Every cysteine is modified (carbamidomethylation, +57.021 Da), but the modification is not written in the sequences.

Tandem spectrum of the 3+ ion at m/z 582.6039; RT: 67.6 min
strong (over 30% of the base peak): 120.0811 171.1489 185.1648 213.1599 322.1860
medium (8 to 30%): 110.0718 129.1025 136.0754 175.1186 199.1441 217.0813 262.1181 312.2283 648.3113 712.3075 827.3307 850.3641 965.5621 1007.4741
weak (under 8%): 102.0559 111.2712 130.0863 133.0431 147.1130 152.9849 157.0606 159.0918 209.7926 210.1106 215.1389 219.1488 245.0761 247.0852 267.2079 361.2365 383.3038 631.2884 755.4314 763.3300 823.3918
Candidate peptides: {"LVVVFNCSDQM[Oxidation]DFR": "probable, 90%"}
Error: -0.8 ppm
Protein's organism: Drosophila melanogaster
Annotated peaks: y1 at 175.1186, y2 at 322.1860, y5 at 712.3075, y6 at 827.3307, b2 at 213.1599, b3 at 312.2283, y5-CH4SO at 648.3113, y7-CH4SO at 850.3641, a2 at 185.1648, VV-CO internal at 171.1489, VV internal at 199.1441, FN internal at 262.1181, Imm-F at 120.0811, Imm-C(cam) at 133.0431

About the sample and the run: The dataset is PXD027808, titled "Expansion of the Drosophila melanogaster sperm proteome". Sample origin: Drosophila melanogaster. Sperm in LDS buffer with reducing agent, 1D SDS-PAGE, in-gel trypsin digestion; nano C18 EASY-spray column, 120 min acetonitrile gradient; Q Exactive, data-dependent Top 20 MS/MS. The sample was digested using trypsin. The peptides were measured on Q Exactive.